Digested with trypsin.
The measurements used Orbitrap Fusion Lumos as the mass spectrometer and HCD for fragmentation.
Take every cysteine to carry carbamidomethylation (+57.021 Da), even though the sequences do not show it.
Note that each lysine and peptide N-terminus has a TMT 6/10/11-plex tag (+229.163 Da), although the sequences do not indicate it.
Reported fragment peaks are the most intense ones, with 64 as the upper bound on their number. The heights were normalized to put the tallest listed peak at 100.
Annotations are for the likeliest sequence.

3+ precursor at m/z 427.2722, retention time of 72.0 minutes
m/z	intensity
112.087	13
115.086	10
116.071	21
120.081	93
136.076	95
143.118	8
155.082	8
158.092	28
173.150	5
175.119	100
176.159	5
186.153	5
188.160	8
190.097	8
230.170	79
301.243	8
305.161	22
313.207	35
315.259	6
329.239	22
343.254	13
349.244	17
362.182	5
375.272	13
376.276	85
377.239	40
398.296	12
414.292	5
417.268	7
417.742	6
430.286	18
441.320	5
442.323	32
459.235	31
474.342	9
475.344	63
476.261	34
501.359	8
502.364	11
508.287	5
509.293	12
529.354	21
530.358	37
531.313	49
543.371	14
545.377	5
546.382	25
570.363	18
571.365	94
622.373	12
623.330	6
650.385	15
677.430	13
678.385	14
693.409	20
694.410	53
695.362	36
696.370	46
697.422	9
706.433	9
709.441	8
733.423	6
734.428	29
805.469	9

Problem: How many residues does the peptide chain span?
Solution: Residue count: 7.

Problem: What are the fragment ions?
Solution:
- 136.076: Imm-Y
- 571.365: b3
- 376.276: y1
- 230.170: cleaved tag
- 475.344: y2
- 442.323: b2
- 734.428: b4
- 546.382: y3
- 329.239: b1
- 529.354: y3-NH3
- 543.371: a3
- 805.469: b5
- 706.433: a4
- 301.243: a1
- 709.441: y4

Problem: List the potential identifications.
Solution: {"VLEYAVK": 0.99}

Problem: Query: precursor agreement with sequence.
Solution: The theoretical value, m/z 427.2724, yields a relative error of -0.4 ppm.

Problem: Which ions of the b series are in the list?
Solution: b1, b2, b3, b4 and b5.